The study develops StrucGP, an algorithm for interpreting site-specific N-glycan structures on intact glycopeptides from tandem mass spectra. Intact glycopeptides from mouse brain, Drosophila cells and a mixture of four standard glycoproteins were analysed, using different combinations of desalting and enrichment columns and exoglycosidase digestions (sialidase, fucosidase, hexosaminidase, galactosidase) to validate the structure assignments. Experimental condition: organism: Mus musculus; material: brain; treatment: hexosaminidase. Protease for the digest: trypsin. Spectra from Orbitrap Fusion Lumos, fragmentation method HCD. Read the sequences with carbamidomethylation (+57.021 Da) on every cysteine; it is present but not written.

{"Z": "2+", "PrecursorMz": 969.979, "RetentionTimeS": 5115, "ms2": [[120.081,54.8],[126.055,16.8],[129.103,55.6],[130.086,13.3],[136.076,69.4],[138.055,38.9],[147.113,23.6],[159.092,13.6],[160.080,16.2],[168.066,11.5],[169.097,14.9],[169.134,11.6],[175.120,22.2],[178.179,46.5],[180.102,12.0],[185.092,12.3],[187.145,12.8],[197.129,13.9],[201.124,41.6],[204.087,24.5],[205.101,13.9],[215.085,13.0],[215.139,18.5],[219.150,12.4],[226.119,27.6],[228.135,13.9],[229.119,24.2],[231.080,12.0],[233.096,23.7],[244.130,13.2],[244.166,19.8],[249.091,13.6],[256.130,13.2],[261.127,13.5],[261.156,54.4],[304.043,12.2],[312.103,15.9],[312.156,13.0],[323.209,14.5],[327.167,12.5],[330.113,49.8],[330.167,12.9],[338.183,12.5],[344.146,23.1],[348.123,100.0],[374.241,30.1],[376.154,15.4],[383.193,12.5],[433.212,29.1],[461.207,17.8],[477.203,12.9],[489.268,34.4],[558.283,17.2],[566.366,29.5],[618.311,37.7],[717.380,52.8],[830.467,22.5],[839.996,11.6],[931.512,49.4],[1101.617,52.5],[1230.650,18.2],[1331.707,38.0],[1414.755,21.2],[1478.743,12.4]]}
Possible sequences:
1. MTDIM(ox)TEGITIVEDINK (confidence 99%)
Modifications: oxidation on M5
Calculated mass: 1937.9326 Da
Matched intensity: 63%
Measured neutral mass: 1937.943 Da
Matched peaks: y1 at 147.113, y2 at 261.156, y3 at 374.241, y4 at 489.268, y5 at 618.311, y6 at 717.380, y7 at 830.467, y8 at 931.512, y10 at 1101.617, y11 at 1230.650, y12 at 1331.707, y13 at 1478.743, b2 at 233.096, b3 at 348.123, b4 at 461.207, y1-H2O at 129.103, y1-NH3 at 130.086, y2-NH3 at 244.130, b2-H2O at 215.085, b3-H2O at 330.113, a2 at 205.101, a4 at 433.212, int IT-CO at 187.145, int IT-H2O at 197.129, int DI-CO at 201.124, int IT at 215.139, int IN at 228.135, int DI at 229.119, int M(ox)T-H2O at 231.080, int M(ox)T at 249.091, int IM(ox) at 261.127, int TDI-H2O at 312.156, int TDI at 330.167, int VED at 344.146, int DIM(ox) at 376.154, int TDIM(ox) at 477.203